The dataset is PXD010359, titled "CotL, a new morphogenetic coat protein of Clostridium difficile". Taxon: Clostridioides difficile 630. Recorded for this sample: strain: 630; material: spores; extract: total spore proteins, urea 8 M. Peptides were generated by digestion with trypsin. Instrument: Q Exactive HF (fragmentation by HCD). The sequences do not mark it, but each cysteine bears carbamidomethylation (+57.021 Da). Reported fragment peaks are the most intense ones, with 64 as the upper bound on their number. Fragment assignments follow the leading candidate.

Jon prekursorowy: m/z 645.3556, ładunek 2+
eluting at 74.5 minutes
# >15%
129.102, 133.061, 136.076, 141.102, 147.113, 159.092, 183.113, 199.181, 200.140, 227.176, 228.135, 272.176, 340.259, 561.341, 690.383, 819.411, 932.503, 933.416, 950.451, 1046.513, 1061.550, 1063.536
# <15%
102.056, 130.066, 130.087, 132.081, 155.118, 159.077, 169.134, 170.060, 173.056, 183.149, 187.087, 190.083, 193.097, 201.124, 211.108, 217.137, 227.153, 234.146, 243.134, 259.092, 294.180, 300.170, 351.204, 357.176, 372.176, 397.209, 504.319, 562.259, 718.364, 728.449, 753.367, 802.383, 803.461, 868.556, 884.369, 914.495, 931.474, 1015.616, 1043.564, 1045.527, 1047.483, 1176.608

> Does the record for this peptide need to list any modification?
No, there is none to report.

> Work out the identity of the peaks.
133.06 → y1
190.08 → y2
562.26 → y6
718.36 → y7
819.41 → y8
950.45 → y9
1063.54 → y10
227.18 → b2
340.26 → b3
728.45 → b6
173.06 → y2-NH3
802.38 → y8-NH3
933.42 → y9-NH3
1045.53 → y10-H2O
1046.51 → y10-NH3
199.18 → a2

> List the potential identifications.
LLLMTRPAFGGN (confident)

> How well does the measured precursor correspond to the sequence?
The calculated m/z equals 645.3554; accordingly, the error equals +0.4 ppm.

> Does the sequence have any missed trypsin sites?
No missed cleavages.